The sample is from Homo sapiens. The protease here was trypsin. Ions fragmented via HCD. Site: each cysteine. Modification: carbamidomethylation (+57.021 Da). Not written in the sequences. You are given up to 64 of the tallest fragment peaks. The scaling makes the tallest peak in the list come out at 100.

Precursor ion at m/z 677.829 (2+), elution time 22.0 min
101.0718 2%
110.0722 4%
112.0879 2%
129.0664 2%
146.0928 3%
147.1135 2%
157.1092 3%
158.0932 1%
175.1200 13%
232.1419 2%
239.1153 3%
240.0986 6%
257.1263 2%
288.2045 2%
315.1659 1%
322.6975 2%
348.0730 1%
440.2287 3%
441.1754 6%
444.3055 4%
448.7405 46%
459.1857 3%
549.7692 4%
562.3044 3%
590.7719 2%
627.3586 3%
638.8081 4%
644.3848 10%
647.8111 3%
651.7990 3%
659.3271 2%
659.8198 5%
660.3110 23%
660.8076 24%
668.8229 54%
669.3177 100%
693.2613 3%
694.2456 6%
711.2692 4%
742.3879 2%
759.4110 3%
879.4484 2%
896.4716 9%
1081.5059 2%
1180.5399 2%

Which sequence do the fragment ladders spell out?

The precursor at m/z 677.829 with charge 2+ has a neutral mass of 1353.643 Da.

y ladder, read from the C-terminal end, beginning with water plus a proton (19.018):
y1 175.1200: +156.1022 = R
y2 288.2045: +113.0845 = L/I
y3 444.3055: +156.1010 = R
y5 644.3848: +200.0793 = a gap (could be A + E, in either order)
y6 759.4110: +115.0262 = D
y7 896.4716: +137.0606 = H
MH+ minus the last y ion: 458.18 = an unassigned stretch

The b series goes from the N-terminus, and its starting value is a proton (1.007):
b2 257.1263: +256.1190 = perhaps Q + Q
b4 459.1857: +202.0594 = a gap (could be A + M, or D + S, in either order)
b6 711.2692: +252.0835 = a gap (could be D + H, in either order)
b? 1180.5399: +469.2707 = an unassigned stretch
Subtract the last b ion from the whole peptide (MH+, less water): 156.10 = R

Combined: {256.1190}{202.0594}HD{200.0793}RLR. These steps give only the mass of each gap. Each L may be isoleucine.

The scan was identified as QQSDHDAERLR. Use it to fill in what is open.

QQ weighs 256.117, for the gap of 256.1190.
SD weighs 202.059, for the gap of 202.0594.
AE weighs 200.080, for the gap of 200.0793.
The whole peptide comes to 1353.639 Da, against 1353.643 measured.

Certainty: near certain, 99%
Fragment ions:
mz,ion
101.0718,a1+
110.0722,immonium H
112.0879,immonium R-NH3
157.1092,y1-H2O+
158.0932,y1-NH3+
175.1200,y1+
239.1153,b2-H2O+
240.0986,b2-NH3+
257.1263,b2+
288.2045,y2+
322.6975,y5++
440.2287,y7-NH3++
441.1754,b4-H2O+
444.3055,y3+
448.7405,y7++
459.1857,b4+
549.7692,y9++
590.7719,b10++
627.3586,y5-NH3+
644.3848,y5+
668.8229,p-H2O++
669.3177,p-NH3++
693.2613,b6-H2O+
694.2456,b6-NH3+
711.2692,b6+
742.3879,y6-NH3+
759.4110,y6+
879.4484,y7-NH3+
896.4716,y7+
1081.5059,y9-NH3+
1180.5399,b10+